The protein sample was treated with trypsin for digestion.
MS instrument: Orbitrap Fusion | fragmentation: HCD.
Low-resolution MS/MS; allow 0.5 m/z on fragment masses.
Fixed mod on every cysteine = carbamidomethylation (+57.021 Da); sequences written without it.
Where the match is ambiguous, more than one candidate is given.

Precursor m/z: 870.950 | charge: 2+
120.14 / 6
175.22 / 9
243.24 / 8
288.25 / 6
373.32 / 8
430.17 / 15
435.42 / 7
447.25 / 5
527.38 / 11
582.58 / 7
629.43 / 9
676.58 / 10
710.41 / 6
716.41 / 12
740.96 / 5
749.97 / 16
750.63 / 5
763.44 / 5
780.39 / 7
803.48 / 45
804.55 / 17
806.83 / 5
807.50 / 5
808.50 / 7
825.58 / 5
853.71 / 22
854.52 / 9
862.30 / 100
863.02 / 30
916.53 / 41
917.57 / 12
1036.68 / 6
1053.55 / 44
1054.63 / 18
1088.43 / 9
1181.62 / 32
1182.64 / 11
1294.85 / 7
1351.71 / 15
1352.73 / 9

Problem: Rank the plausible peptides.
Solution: {"QNFGLQHLSSGHFLR": "almost certain, 99%"}

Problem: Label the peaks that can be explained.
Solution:
120.14,immonium F
175.22,y1
243.24,b2
288.25,y2
373.32,b3-NH3
430.17,b4-NH3
435.42,y3
447.25,b4
527.38,y9++
582.58,y10-H2O++
629.43,y5
676.58,y12++
716.41,y6
740.96,y13-H2O++
749.97,y13++
803.48,y7
804.55,y7 iso1
806.83,y14++
807.50,b7-H2O
808.50,b7-NH3
825.58,b7
862.30,precursor-H2O++
916.53,y8
917.57,y8 iso1
1036.68,y9-NH3
1053.55,y9
1054.63,y9 iso1
1181.62,y10
1182.64,y10 iso1
1294.85,y11
1351.71,y12
1352.73,y12 iso1